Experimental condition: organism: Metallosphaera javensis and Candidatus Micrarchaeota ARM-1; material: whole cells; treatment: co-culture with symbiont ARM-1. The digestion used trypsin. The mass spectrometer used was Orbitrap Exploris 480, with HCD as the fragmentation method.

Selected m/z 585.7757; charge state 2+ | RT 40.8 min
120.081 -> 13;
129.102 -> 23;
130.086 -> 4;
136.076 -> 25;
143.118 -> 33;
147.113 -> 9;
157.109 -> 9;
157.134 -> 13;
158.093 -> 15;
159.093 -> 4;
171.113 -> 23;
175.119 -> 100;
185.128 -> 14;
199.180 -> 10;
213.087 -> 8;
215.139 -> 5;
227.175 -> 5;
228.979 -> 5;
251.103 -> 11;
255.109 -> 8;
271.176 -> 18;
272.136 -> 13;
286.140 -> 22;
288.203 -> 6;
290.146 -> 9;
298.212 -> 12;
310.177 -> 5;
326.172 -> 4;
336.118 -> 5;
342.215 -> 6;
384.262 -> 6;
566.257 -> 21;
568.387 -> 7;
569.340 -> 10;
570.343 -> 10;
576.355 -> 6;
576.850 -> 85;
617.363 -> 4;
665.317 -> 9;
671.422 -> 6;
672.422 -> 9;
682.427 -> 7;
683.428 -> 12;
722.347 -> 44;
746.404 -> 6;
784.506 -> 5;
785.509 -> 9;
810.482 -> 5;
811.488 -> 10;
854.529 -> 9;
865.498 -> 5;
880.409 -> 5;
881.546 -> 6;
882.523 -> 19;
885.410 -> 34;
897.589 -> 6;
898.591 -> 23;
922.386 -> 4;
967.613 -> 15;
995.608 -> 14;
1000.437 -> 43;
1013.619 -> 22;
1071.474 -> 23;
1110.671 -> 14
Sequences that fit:
1. VADYGVFEDR | confident
Mods: none | Theoretical neutral mass: 1169.5353 Da | Intensity explained: 46%
Assignments:
120.081 -> 13 F immonium;
129.102 -> 23 ?;
130.086 -> 4 ?;
136.076 -> 25 Y immonium;
143.118 -> 33 a2;
147.113 -> 9 ?;
157.109 -> 9 y1-H2O;
157.134 -> 13 ?;
158.093 -> 15 y1-NH3;
159.093 -> 4 ?;
171.113 -> 23 b2;
175.119 -> 100 y1;
185.128 -> 14 ?;
199.180 -> 10 ?;
213.087 -> 8 ?;
215.139 -> 5 ?;
227.175 -> 5 ?;
228.979 -> 5 ?;
251.103 -> 11 ?;
255.109 -> 8 ?;
271.176 -> 18 ?;
272.136 -> 13 y2-H2O;
286.140 -> 22 b3;
288.203 -> 6 ?;
290.146 -> 9 y2;
298.212 -> 12 ?;
310.177 -> 5 ?;
326.172 -> 4 ?;
336.118 -> 5 int(DYG);
342.215 -> 6 ?;
384.262 -> 6 ?;
566.257 -> 21 y4;
568.387 -> 7 ?;
569.340 -> 10 ?;
570.343 -> 10 ?;
576.355 -> 6 ?;
576.850 -> 85 ?;
617.363 -> 4 ?;
665.317 -> 9 ?;
671.422 -> 6 ?;
672.422 -> 9 ?;
682.427 -> 7 ?;
683.428 -> 12 ?;
722.347 -> 44 y6;
746.404 -> 6 ?;
784.506 -> 5 ?;
785.509 -> 9 ?;
810.482 -> 5 ?;
811.488 -> 10 ?;
854.529 -> 9 ?;
865.498 -> 5 ?;
880.409 -> 5 ?;
881.546 -> 6 ?;
882.523 -> 19 ?;
885.410 -> 34 y7;
897.589 -> 6 ?;
898.591 -> 23 ?;
922.386 -> 4 ?;
967.613 -> 15 ?;
995.608 -> 14 ?;
1000.437 -> 43 y8;
1013.619 -> 22 ?;
1071.474 -> 23 y9;
1110.671 -> 14 ?
Probably mixed in: RDLLAIQAIR, 2+, precursor 584.86. Ions: 288.203 -> y2, 569.340 -> b5, 671.422 -> y6, 682.427 -> b6, 784.506 -> y7, 810.482 -> b7, 897.589 -> y8